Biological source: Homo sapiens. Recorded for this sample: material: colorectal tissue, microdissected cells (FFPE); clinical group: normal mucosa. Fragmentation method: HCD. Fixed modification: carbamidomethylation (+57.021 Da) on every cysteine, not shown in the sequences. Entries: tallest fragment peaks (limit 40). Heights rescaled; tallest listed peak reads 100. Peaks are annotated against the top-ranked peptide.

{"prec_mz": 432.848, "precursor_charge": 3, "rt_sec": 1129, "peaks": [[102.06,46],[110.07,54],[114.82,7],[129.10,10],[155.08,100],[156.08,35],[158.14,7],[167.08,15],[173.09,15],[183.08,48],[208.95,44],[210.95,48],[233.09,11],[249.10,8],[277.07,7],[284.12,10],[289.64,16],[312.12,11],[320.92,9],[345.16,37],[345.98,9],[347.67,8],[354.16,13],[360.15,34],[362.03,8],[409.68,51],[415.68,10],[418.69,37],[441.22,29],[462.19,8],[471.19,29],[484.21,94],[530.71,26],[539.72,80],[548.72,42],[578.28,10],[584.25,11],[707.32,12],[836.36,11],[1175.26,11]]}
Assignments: 156.08 [y1+] | 441.22 [y3+] | 578.28 [y4+] | 289.64 [y4++] | 707.32 [y5+] | 354.16 [y5++] | 836.36 [y6+] | 418.69 [y6++] | 484.21 [y7++] | 548.72 [y8++] | 584.25 [y9++] | 345.16 [y5-H2O++] | 409.68 [y6-H2O++] | 539.72 [y8-H2O++] | 183.08 [b2-H2O+] | 312.12 [b3-H2O+] | 102.06 [a1+] | 173.09 [a2+] | 110.07 [imm. H]
Ranking:
* EAEMEEHREH - secure, 99%
PTMs: none
Chemical formula: C51H77N17O21S
Calculated mass: 1295.5201 Da
Backbone bonds with an ion: 8 of 9
Protein match: Eukaryotic translation initiation factor 4 gamma 1 (EIF4G1, Q04637)
Position in protein: 1008-1017
Organism: Homo sapiens
Precursor neutral mass: 1295.522 Da